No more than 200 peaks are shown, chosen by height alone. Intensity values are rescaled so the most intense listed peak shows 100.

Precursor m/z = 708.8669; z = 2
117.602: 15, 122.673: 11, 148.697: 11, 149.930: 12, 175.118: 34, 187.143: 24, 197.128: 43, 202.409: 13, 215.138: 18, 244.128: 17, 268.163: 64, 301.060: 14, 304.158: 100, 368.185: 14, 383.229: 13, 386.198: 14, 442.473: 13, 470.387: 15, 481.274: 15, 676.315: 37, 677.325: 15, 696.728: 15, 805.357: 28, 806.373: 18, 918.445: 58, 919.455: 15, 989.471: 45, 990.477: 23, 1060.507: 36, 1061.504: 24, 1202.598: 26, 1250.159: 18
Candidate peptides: {"LTAAAALESIGDER": "very strong, 99%"}
Elemental formula: C59H101N17O23
Calculated monoisotopic mass: 1415.7256 Da
Error: -4.5 ppm
Matched intensity: 74%
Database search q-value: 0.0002
Observed mass: 1415.719 Da
Order not fixed by the main ion series: L1-T2, S9-D12
What each peak is: 175.118: y1, 187.143: a2, 197.128: b2-H2O, 215.138: b2, 244.128: int. TAA, 268.163: b3-H2O, 304.158: y2, 481.274: b6-H2O, 676.315: y6, 805.357: y7, 918.445: y8, 919.455: y8 isotope, 989.471: y9, 990.477: y9 isotope, 1060.507: y10, 1061.504: y10 isotope, 1202.598: y12

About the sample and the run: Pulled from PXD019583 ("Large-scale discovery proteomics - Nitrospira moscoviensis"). Taxon: Nitrospira moscoviensis. Experimental condition: run type: fraction series; strain: M-1; genome: NZ_CP011801.1; material: cells; medium: NOB mineral salts medium with nitrite; setting: membrane bioreactor, steady state; extract: soluble protein fraction, high pH reversed-phase fractionated; fraction: high pH fraction 2. The proteins had been digested by trypsin. For these measurements the instrument was Q Exactive.